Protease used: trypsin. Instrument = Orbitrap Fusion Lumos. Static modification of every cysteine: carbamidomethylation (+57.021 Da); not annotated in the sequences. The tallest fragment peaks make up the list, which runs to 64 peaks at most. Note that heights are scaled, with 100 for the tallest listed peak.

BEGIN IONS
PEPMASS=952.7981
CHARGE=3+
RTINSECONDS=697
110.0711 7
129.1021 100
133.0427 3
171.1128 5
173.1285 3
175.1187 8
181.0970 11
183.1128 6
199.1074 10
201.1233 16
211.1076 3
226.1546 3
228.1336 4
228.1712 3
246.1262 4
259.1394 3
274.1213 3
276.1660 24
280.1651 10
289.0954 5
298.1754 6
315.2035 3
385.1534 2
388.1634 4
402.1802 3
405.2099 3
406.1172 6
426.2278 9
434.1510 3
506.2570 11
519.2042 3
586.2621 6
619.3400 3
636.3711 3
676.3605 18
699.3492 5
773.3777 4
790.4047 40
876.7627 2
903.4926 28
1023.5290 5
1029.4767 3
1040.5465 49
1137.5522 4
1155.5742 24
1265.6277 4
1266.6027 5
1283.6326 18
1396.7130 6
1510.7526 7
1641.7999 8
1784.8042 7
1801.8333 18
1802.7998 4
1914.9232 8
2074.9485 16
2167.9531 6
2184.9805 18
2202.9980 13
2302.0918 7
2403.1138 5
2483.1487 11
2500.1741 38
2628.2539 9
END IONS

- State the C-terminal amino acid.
  R (arginine).

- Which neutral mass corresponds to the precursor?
  2855.372 Da, from (m/z − 1.00728) × 3.

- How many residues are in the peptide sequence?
  Its length is 24 residues.

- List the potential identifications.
  EVKPTVQCICMNLQDHLNGLTETR
Confidence: 99%

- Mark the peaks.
  - y(1), 175.1187
- y(2), 276.1660
- y(3), 405.2099
- y(4), 506.2570
- y(5), 619.3400
- y(6), 676.3605
- y(7), 790.4047
- y(8), 903.4926
- y(9), 1040.5465
- y(10), 1155.5742
- y(11), 1283.6326
- y(12), 1396.7130
- y(13), 1510.7526
- y(14), 1641.7999
- y(15), 1801.8333
- y(16), 1914.9232
- y(17), 2074.9485
- y(18), 2202.9980
- y(19), 2302.0918
- y(20), 2403.1138
- y(21), 2500.1741
- y(22), 2628.2539
- y(22)+++, 876.7627
- y(2)-NH3, 259.1394
- y(7)-NH3, 773.3777
- y(9)-NH3, 1023.5290
- y(10)-H2O, 1137.5522
- y(11)-H2O, 1265.6277
- y(11)-NH3, 1266.6027
- y(15)-NH3, 1784.8042
- y(18)-H2O, 2184.9805
- y(21)-NH3, 2483.1487
- b(2)-H2O, 211.1076
- b(6)-H2O, 636.3711
- a(2), 201.1233
- internal-GL, 171.1128
- internal-PT-H2O, 181.0970
- internal-PT, 199.1074
- internal-KP, 226.1546
- internal-VQ, 228.1336
- internal-VK, 228.1712
- internal-CI-CO, 246.1262
- internal-CI, 274.1213
- internal-PTV-H2O, 280.1651
- internal-QC, 289.0954
- internal-PTV, 298.1754
- internal-VQC, 388.1634
- internal-QCI, 402.1802
- internal-CIC, 434.1510
- internal-ICMN, 519.2042
- internal-PTVQC, 586.2621
- internal-PTVQCI, 699.3492
- Imm-H, 110.0711
- Imm-C(cam), 133.0427